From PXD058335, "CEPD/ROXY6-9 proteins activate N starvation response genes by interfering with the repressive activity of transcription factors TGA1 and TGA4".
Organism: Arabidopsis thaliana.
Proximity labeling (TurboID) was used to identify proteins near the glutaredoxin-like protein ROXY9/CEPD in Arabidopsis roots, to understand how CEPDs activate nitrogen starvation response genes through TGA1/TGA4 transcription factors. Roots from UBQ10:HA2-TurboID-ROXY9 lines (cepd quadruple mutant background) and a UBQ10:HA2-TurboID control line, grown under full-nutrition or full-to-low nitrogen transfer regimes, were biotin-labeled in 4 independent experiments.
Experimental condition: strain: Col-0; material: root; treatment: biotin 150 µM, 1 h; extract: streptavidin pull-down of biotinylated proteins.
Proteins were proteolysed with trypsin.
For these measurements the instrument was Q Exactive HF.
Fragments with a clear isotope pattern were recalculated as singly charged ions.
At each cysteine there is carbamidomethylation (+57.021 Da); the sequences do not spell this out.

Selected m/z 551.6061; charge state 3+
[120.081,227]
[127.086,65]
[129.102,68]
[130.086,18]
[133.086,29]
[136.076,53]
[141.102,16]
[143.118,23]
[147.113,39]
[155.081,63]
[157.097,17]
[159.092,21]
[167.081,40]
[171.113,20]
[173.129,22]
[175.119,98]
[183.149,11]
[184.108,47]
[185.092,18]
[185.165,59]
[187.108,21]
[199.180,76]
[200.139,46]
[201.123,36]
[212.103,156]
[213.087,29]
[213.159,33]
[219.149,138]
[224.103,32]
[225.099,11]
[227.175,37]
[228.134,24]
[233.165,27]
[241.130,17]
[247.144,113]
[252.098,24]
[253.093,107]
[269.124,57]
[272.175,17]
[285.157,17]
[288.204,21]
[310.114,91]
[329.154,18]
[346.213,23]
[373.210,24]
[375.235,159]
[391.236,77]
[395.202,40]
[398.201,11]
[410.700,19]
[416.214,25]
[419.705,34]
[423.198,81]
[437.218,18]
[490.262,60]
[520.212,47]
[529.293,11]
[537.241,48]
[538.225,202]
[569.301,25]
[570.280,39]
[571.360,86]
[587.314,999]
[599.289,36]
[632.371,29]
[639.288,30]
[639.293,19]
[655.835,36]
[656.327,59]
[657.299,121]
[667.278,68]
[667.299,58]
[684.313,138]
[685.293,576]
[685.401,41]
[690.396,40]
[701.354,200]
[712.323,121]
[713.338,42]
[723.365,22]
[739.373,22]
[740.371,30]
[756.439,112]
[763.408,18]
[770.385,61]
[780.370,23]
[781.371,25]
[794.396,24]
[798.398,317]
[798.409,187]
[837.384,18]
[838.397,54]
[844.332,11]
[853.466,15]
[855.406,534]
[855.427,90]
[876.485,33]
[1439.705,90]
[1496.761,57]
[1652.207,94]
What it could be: {"DHGIN(+0.98)FIGPNPDSIR": "very likely"}
Modifications: deamidation on N5
Chemical formula: C72H109N21O24
Precursor mass error: +0.6 ppm
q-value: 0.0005
Assignments:
ion	m/z
y5	587.31
b6	685.29
b8	855.41
immonium F	120.08
b5	538.23
y6	701.35
y7	798.41
y3	375.24
b4^2	212.10
a6	657.30
b2	253.09
y1	175.12
b3	310.11
y8	855.43
b4	423.20
b6-18	667.28
int(GP-28)	127.09
int(GP)	155.08
y4	490.26
int(GPN)	269.12
y8-17	838.40
b5-18	520.21
a4	395.20
int(SI)	201.12
y8-17^2	419.71
int(PD)	213.09
y5-18	569.30
int(GI-28)	143.12
b7-18	780.37
int(SI-28)	173.13
y2	288.20
int(GI)	171.11
int(PD-28)	185.09
b8-18	837.38
y5-18^2	285.16
a2	225.10